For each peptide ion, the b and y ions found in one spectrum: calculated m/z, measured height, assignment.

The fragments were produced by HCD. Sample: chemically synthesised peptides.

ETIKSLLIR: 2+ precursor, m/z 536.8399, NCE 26
<peaks>
175.1190 0.17 = y1
231.0975 0.14 = b2
288.2030 0.06 = y2
344.1816 0.04 = b3
365.2527 0.16 = y6++
401.2871 0.10 = y3
421.7947 0.31 = y7++
472.3186 0.28 = y8++
514.3712 0.14 = y4
559.3086 0.03 = b5
601.4032 1.00 = y5
672.3926 0.03 = b6
729.4981 0.59 = y6
785.4767 0.05 = b7
842.5822 0.22 = y7
898.5608 0.05 = b8
</peaks>

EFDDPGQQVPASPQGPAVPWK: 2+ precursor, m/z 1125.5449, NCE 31
<peaks>
147.1128 0.03 = y1
277.1183 0.02 = b2
333.1921 0.12 = y2
430.2449 0.89 = y3
507.1722 0.04 = b4
529.3133 0.06 = y4
604.2249 0.01 = b5
661.2464 0.03 = b6
697.4032 0.11 = y6
754.4246 0.13 = y7
789.3050 0.13 = b7
872.4625 0.06 = y17++
917.3635 0.18 = b8
979.5359 0.30 = y9
1016.4319 0.26 = b9
1066.5680 0.11 = y10
1137.6051 0.03 = y11
1234.6578 1.00 = y12
1271.5538 0.02 = b12
1333.7263 0.14 = y13
1461.7849 0.04 = y14
1743.9177 0.01 = y17
</peaks>

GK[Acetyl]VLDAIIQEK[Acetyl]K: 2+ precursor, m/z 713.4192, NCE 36
<peaks>
147.1128 0.04 = y1
228.1343 1.00 = b2
317.2183 0.25 = y2
327.2027 0.31 = b3
440.2867 0.01 = b4
446.2609 0.13 = y3
555.3137 0.02 = b5
574.3195 0.17 = y4
626.3508 0.02 = b6
640.3665 0.01 = b11++
687.4036 0.21 = y5
739.4349 0.01 = b7
800.4876 0.08 = y6
871.5247 0.10 = y7
986.5517 0.14 = y8
1099.6357 0.16 = y9
1198.7042 0.08 = y10
</peaks>

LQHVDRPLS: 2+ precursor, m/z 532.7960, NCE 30
<peaks>
106.0499 0.08 = y1
110.0706 0.10 = H immonium
242.1499 0.16 = b2
297.1557 0.03 = b5++
316.1867 0.03 = y3
379.2088 0.18 = b3
412.2247 1.00 = y7++
423.7327 0.03 = b7++
472.2878 0.05 = y4
476.2540 0.21 = y8++
478.2773 0.03 = b4
480.2747 0.07 = b8++
587.3148 0.20 = y5
593.3042 0.02 = b5
686.3832 0.28 = y6
749.4053 0.05 = b6
823.4421 0.49 = y7
</peaks>

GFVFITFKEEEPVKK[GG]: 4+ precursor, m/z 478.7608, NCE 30
<peaks>
205.0972 0.50 = b2
261.1557 0.34 = y1
293.1896 0.13 = y4++
304.1656 0.10 = b3
389.2507 0.22 = y2
450.2418 0.03 = y10+++
451.2340 0.01 = b4
487.9364 0.01 = y11+++
488.3191 0.02 = y3
536.9592 0.01 = y12+++
550.8010 0.25 = y8++
551.2958 0.15 = b14+++
585.3719 0.43 = y4
624.3351 0.22 = y9++
674.8590 1.00 = y10++
714.4145 0.07 = y5
731.4010 0.74 = y11++
804.9352 0.25 = y12++
826.4401 0.03 = b14++
843.4570 0.10 = y6
972.4996 0.15 = y7
1100.5946 0.04 = y8
1247.6631 0.02 = y9
1348.7107 0.01 = y10
</peaks>

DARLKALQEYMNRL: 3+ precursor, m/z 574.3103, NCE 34
<peaks>
132.1019 0.83 = y1
187.0713 0.13 = b2
288.2030 0.09 = y2
328.1979 0.16 = b6++
343.1725 0.07 = b3
348.6785 0.05 = y5++
384.7400 0.17 = b7++
402.2459 0.31 = y3
448.7693 0.11 = b8++
456.2565 0.11 = b4
477.2291 0.09 = y7++
513.2905 0.09 = b9++
533.2864 0.72 = y4
584.3515 0.36 = b5
594.8222 0.07 = b10++
655.3886 0.45 = b6
696.3497 0.80 = y5
768.4727 0.26 = b7
825.3923 1.00 = y6
953.4509 0.41 = y7
</peaks>

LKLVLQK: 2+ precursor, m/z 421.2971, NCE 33
<peaks>
147.1128 0.27 = y1
242.1863 0.26 = b2
275.1714 0.37 = y2
355.2704 0.15 = b3
364.7551 0.29 = y6++
388.2554 0.70 = y3
454.3388 0.12 = b4
487.3239 0.41 = y4
567.4229 0.03 = b5
600.4079 1.00 = y5
728.5029 0.25 = y6
</peaks>

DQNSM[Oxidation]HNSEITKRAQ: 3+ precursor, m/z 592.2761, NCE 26
<peaks>
244.0928 0.40 = b2
358.7243 0.20 = y6++
603.3573 0.30 = y5
665.8303 0.20 = y11++
709.3463 0.40 = y12++
716.4413 0.10 = y6
766.3677 1.00 = y13++
</peaks>